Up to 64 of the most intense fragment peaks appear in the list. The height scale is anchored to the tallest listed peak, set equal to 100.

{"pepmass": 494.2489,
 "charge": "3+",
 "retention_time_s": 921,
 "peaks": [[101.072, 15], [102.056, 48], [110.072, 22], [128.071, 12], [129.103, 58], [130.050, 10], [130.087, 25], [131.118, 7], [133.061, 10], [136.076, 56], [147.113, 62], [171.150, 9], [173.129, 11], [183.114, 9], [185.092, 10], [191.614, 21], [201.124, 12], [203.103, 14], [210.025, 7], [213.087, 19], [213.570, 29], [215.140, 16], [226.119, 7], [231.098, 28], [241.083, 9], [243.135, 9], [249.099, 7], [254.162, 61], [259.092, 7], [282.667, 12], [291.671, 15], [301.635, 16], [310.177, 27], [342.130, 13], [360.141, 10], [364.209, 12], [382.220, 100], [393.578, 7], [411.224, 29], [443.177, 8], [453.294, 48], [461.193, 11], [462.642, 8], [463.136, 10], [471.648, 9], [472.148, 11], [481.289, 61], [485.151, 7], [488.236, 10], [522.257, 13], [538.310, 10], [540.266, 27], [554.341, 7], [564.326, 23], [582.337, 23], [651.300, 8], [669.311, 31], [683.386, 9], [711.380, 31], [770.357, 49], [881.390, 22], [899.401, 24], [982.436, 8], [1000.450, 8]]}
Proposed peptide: RPQVTETEETYK (confidence 0.99)
Chemical formula: C63H101N17O24
Calculated monoisotopic mass: 1479.7205 Da
Error: +2.9 ppm
Backbone bonds with an ion: 10 of 11
Protein match: F5/8 type C domain-containing protein (aebp1.L, A0A974HU55)
Protein positions: 214-225
Species: Xenopus laevis
Measured neutral mass: 1479.725 Da
Residues whose order the peaks leave open: R1-P2
Matched peaks: 101.072 imm. Q, 102.056 imm. E, 129.103 y1-H2O, 130.087 y1-NH3, 136.076 imm. Y, 147.113 y1, 173.129 internal VT-CO, 183.114 internal VT-H2O, 191.614 b3++, 201.124 internal VT, 203.103 internal TE-CO, 213.087 internal TE-H2O, 226.119 internal PQ, 231.098 internal TE, 241.083 internal EE-H2O, 254.162 b2, 259.092 internal EE, 282.667 b5-H2O++, 291.671 b5++, 310.177 y2, 342.130 internal ETE-H2O, 360.141 internal ETE, 364.209 b3-H2O, 382.220 b3, 411.224 y3, 453.294 a4, 481.289 b4, 522.257 y4-H2O, 540.266 y4, 554.341 a5, 564.326 b5-H2O, 582.337 b5, 651.300 y5-H2O, 669.311 y5, 683.386 a6, 711.380 b6, 770.357 y6, 881.390 y7-H2O, 899.401 y7, 982.436 y8-H2O, 1000.450 y8

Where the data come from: In terms of species, the sample is from Xenopus laevis. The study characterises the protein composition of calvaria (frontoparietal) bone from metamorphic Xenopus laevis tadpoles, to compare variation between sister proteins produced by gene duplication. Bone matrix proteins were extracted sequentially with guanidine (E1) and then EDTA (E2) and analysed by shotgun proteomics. Stage NF60 calvaria cleaned with collagenase/trypsin and dried, chondroitinase-treated, then extracted sequentially with 4 M guanidine (E1) and 0.5 M EDTA (E2). SP3 cleanup and trypsin digestion, reversed-phase nanoLC on UltiMate 3000 with Q Exactive HF-X, HCD. Sample conditions: material: calvaria bone (frontoparietal); time: stage NF60 (metamorphic tadpole). The peptides come from proteins digested with trypsin. The instrument in this experiment was Q Exactive HF-X; ions were fragmented by HCD.